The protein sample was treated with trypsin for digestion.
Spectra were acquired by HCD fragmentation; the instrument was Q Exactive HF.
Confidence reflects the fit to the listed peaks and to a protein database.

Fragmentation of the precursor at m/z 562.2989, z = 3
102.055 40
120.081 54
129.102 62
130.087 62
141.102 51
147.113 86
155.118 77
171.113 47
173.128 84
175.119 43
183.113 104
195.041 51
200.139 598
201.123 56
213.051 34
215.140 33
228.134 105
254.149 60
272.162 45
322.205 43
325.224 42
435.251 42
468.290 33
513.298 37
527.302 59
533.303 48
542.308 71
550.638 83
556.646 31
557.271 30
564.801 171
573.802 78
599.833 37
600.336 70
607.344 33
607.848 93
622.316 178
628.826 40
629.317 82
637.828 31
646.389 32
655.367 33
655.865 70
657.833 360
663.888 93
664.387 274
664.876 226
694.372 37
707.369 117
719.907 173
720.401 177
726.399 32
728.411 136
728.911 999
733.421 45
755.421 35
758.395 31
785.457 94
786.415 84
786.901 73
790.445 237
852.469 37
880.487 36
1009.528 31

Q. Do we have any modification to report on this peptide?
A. No, nothing to report.

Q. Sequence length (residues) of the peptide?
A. 17 residues long.

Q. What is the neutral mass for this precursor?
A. Neutral mass: 1683.875 Da; formula: (m/z − 1.00728) × 3.

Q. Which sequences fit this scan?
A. LGTVADCGVPEARAAVR
Est. probability: 99%

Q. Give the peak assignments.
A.
175.119,y1 +R
322.205,y6++
435.251,y8++ +PE
513.298,y10++ +GV
564.801,y11++ +C
622.316,y12++ +D
657.833,y13++ +A
707.369,y14++ +V
171.113,b2 +LG
272.162,b3 +T
755.421,y7-NH3
852.469,y8-NH3
254.149,b3-H2O
102.055,imm E